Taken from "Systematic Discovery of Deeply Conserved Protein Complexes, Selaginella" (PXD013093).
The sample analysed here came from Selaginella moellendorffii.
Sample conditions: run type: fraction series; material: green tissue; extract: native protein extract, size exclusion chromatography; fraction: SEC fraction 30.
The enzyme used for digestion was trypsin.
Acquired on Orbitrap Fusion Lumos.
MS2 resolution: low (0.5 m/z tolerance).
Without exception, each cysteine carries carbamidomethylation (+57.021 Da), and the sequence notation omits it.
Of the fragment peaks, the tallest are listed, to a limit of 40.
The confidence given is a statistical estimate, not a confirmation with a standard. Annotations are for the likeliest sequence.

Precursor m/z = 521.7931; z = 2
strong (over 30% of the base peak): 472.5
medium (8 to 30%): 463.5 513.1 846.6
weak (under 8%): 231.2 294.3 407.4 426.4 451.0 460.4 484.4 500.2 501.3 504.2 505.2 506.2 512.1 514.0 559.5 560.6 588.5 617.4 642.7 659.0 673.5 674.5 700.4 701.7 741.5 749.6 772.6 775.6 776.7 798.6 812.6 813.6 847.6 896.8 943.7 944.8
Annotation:
460.4,y(4)
559.5,y(5)
674.5,y(6)
775.6,y(7)
846.6,y(8)
943.7,y(9)
472.5,y(9)++
484.4,b(5)
463.5,y(9)-H2O++
513.1,parent-H2O++
776.7,y(7) iso1
847.6,y(8) iso1
944.8,y(9) iso1
Plausible peptides:
  VPATDVEAIK: 0.99
Modifications: none
Chemical formula: C46H79N11O16
Theoretical neutral mass: 1041.5706 Da
Intensity explained: 74%
Cleavages seen: 6 of 9
Residues the ladder does not order: E7-K10